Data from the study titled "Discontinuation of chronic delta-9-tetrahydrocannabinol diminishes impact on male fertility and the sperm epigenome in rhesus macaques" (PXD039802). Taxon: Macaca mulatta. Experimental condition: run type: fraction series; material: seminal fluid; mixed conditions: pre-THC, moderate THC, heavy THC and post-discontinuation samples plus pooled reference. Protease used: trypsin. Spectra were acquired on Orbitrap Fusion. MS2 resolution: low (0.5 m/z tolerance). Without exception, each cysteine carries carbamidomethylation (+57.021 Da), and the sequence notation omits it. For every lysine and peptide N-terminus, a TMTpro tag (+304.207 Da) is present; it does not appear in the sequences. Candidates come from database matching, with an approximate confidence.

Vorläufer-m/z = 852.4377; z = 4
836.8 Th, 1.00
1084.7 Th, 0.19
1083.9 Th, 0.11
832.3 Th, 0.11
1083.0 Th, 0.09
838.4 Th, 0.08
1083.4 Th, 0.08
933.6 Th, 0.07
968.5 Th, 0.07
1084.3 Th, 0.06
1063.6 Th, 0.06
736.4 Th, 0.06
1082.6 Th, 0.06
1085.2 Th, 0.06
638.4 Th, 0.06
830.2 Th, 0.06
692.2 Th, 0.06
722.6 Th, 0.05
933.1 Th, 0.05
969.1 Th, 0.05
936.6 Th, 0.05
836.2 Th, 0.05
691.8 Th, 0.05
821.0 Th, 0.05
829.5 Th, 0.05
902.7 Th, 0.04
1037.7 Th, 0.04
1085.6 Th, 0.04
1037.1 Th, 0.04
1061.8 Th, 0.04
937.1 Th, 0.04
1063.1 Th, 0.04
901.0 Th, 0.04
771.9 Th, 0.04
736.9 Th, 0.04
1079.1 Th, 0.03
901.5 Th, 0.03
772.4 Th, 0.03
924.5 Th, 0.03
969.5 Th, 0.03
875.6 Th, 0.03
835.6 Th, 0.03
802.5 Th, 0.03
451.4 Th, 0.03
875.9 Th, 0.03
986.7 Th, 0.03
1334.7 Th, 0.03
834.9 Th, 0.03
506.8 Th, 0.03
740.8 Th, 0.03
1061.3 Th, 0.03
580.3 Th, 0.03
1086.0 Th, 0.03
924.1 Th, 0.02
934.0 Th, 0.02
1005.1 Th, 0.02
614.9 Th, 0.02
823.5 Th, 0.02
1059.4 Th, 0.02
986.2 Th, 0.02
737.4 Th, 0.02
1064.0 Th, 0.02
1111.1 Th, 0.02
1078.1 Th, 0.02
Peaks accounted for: 451.4 (y1), 580.3 (y2), 638.4 (b3), 736.4 (b10^2), 771.9 (b11^2), 829.5 (b12^2), 838.4 (b5), 933.1 (y10^2), 968.5 (y11^2), 1037.1 (y12^2), 1334.7 (b9)
Putative IDs:
#1 AFN(+0.98)AETFTFHADM(+15.99)CTLSEKEK, 0.95
Modifications: deamidation on N3 and oxidation on M13
Precursor error: +5.1 ppm
Explained intensity: 14%
Bond coverage: 8 of 20
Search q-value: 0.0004
Measured neutral mass: 3405.722 Da